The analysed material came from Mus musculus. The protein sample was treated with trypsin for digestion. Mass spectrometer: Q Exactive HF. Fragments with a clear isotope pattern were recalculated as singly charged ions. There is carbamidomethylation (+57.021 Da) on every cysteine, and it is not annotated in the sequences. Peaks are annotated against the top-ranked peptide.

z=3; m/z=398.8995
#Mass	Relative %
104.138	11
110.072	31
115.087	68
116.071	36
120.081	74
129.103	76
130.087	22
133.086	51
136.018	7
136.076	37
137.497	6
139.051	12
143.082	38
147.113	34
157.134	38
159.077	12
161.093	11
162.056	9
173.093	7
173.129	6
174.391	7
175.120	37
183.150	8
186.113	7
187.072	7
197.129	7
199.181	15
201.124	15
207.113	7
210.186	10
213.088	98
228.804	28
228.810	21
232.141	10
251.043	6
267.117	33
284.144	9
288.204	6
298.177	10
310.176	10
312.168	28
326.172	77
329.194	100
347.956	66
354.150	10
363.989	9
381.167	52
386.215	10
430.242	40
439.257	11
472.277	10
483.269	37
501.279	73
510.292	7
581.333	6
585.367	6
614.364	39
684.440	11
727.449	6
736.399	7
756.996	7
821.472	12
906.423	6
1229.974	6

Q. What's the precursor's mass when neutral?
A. Using (m/z − 1.00728) × 3, the mass is 1193.677 Da.

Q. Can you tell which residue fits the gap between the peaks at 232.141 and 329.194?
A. A residue mass of 97.053, that of proline (P), matches the observed gap of 97.053.

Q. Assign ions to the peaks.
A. 175.120 (y1), 232.141 (y2), 329.194 (y3), 430.242 (y4), 501.279 (y5), 614.364 (y6), 727.449 (y7), 143.082 (b2), 581.333 (b6), 312.168 (y3-NH3), 207.113 (y4-NH3²⁺), 483.269 (y5-H2O), 115.087 (a2), 326.172 (int. PDI), 439.257 (int. PDIL)

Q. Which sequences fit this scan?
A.
1. AAPDILIATPGR, 99%

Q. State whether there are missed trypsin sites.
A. No, none.

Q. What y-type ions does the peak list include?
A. y1, y2, y3, y4, y5, y6 and y7.

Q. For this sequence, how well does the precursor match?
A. Against the calculated m/z of 398.8996, the error is -0.1 ppm.